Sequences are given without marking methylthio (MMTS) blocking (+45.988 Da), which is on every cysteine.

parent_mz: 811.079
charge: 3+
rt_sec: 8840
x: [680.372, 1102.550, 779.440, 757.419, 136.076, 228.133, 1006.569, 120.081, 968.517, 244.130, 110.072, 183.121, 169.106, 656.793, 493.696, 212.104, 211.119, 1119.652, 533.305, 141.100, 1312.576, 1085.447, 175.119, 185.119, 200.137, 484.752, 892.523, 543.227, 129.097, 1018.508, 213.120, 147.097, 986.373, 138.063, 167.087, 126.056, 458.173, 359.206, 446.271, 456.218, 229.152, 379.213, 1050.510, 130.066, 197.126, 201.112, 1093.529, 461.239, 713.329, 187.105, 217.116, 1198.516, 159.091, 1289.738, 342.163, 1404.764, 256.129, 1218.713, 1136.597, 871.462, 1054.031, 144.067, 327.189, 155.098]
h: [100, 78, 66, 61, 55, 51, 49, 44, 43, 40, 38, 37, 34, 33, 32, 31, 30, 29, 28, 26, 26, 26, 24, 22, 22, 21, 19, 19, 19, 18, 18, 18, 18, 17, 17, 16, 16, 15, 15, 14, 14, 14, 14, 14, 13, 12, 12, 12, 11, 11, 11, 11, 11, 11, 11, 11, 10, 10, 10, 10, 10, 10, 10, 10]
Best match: INPAYSEDHDAVINLVFSGLTR
Confidence: 0.99
Share of listed intensity explained: 49%
Backbone bonds with an ion: 12 of 21
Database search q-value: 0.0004
Neutral mass: 2430.215 Da
Order taken from the database: I1-N2, Y5-A11, G19-T21
Fragment annotation:
110.072,imm. H
120.081,imm. F
136.076,imm. Y
175.119,y_1
200.137,a_2
212.104,int(NP)
228.133,b_2
446.271,y_4
533.305,y_5
656.793,b_12 2+
680.372,y_6
713.329,b_13 2+
779.440,y_7
892.523,y_8
1006.569,y_9
1018.508,y_18 2+
1054.031,y_19 2+
1102.550,y_20 2+
1119.652,y_10
1218.713,y_11
1312.576,b_12

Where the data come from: The sample material stems from Campylobacter jejuni subsp. jejuni 81116. Peptides were generated by digestion with trypsin. Instrument for these spectra: Q Exactive.